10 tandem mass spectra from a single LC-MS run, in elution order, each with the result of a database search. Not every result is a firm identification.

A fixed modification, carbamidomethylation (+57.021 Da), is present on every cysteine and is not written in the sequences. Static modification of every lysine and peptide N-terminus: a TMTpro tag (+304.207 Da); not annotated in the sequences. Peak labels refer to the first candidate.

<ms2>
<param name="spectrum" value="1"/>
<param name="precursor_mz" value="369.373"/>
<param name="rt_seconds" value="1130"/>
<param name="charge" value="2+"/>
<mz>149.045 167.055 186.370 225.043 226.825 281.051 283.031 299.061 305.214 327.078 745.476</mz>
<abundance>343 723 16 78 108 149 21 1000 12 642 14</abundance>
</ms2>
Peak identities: nothing assigned
What it could be: no reliable match

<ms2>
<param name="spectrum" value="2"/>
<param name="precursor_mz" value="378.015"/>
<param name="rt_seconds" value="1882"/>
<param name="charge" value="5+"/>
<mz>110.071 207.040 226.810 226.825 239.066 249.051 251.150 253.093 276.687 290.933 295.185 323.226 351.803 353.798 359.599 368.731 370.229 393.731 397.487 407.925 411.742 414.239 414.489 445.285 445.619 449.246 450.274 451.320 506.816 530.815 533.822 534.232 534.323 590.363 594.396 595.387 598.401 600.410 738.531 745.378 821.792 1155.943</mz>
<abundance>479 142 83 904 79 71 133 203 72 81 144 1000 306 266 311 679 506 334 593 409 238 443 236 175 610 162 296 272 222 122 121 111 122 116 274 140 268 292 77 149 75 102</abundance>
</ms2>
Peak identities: nothing assigned
What it could be: none found

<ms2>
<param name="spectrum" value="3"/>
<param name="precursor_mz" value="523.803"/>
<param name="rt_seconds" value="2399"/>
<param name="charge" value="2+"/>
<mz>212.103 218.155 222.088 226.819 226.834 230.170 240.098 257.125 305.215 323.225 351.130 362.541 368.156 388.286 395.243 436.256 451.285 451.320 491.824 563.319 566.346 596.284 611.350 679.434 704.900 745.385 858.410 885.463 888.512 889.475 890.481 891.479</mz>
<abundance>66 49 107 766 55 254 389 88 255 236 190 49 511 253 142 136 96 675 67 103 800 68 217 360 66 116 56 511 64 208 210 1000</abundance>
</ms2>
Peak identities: nothing assigned
What it could be: unidentified

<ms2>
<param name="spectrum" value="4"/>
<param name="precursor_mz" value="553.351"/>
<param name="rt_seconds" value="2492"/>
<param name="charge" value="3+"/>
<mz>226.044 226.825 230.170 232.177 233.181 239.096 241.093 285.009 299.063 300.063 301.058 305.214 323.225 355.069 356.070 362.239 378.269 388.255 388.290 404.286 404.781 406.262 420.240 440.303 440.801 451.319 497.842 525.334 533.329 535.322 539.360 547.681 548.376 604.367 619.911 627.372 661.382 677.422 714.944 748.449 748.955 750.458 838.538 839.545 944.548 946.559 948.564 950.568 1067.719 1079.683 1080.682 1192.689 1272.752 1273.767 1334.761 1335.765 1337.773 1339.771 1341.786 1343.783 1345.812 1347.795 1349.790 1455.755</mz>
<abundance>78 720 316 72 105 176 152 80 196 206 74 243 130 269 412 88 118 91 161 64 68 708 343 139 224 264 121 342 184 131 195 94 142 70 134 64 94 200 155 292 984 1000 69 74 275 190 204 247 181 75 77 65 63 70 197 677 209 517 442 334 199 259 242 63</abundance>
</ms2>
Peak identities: nothing assigned
What it could be: not identified

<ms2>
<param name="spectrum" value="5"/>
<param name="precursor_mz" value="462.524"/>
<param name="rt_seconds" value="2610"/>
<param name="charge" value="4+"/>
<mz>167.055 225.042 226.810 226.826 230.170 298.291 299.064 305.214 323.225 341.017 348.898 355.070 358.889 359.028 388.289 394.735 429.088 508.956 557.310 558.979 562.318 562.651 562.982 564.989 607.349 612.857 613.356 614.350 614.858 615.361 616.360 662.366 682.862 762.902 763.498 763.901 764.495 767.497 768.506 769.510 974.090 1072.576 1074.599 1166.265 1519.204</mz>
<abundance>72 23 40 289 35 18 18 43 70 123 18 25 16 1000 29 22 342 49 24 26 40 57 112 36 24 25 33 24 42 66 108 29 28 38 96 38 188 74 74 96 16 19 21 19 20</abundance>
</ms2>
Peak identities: nothing assigned
What it could be: no reliable match

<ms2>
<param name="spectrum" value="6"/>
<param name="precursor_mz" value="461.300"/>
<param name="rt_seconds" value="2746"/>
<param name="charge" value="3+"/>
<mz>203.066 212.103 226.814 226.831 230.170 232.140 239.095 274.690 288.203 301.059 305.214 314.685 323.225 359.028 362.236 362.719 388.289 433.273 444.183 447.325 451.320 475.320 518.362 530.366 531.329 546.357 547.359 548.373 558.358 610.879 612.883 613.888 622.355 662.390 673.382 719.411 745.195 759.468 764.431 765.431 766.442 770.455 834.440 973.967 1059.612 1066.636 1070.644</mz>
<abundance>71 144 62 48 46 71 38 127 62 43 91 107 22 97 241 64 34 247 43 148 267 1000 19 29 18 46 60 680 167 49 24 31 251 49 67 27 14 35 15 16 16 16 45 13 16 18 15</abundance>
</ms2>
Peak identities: nothing assigned
What it could be: not identified

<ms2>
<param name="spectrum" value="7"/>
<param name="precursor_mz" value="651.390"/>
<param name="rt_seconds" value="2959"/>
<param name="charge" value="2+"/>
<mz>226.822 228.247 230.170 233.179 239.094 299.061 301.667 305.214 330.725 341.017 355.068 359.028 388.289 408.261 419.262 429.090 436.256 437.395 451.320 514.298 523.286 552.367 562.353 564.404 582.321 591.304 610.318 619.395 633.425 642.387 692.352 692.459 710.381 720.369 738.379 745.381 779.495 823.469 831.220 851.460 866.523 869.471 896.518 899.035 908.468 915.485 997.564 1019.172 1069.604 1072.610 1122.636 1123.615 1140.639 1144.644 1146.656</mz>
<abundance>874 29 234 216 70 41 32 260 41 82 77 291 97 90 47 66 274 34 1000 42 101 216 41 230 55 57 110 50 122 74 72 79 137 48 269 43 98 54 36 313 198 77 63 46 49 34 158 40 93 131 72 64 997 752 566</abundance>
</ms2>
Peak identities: nothing assigned
What it could be: unidentified

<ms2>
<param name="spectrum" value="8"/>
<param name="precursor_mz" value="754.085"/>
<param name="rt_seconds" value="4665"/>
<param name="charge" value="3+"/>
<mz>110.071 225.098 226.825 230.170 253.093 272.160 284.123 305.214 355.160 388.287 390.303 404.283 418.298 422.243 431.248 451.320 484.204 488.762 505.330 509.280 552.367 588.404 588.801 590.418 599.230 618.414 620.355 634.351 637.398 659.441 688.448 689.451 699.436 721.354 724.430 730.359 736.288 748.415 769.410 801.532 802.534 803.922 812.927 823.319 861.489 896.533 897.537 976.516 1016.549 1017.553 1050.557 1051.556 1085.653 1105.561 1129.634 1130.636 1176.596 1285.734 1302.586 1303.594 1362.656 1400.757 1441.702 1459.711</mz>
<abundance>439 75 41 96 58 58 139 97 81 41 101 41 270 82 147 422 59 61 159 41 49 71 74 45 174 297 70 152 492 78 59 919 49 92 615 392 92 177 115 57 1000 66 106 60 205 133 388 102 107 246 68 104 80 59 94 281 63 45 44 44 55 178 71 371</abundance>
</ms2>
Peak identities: nothing assigned
What it could be: unknown

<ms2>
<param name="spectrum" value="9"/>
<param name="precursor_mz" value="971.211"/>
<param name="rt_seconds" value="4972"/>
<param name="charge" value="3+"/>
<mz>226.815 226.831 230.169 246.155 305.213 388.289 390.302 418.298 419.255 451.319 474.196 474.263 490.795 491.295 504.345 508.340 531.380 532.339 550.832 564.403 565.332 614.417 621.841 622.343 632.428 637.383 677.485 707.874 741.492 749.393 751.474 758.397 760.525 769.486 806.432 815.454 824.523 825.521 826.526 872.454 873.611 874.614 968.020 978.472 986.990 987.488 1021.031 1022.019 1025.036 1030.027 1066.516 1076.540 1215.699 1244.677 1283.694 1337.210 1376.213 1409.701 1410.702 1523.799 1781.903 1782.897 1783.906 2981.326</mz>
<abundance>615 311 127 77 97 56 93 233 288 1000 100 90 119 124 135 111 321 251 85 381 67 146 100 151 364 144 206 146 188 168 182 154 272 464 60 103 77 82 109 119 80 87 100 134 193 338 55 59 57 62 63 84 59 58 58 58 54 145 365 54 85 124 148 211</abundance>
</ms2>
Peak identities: nothing assigned
What it could be: no peptide assigned

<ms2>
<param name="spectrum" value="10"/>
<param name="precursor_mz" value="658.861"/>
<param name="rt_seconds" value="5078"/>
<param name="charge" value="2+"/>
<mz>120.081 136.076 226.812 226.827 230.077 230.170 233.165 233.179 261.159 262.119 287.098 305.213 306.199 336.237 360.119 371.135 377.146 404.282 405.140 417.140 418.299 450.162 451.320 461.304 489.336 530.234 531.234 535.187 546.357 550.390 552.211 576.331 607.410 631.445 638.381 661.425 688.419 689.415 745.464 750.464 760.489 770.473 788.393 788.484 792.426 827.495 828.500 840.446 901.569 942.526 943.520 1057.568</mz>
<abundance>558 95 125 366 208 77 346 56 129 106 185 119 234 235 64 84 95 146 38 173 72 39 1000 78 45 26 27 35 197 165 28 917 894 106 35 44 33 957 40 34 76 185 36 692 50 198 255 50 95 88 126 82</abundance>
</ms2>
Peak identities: nothing assigned
What it could be: unknown

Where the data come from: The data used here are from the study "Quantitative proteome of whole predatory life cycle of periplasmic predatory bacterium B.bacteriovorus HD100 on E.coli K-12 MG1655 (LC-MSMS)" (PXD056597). Sample source (organism): Bdellovibrio bacteriovorus HD100. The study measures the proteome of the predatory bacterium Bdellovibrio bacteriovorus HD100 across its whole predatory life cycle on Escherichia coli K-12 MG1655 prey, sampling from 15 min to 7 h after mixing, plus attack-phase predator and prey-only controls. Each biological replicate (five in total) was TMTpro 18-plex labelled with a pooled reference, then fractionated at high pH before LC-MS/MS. Sample details: strain: HD100 and K-12 MG1655; material: cell pellet; genotype: wild type; medium: Ca/HEPES buffer. For digestion, trypsin was used. The instrument used was Orbitrap Fusion Lumos.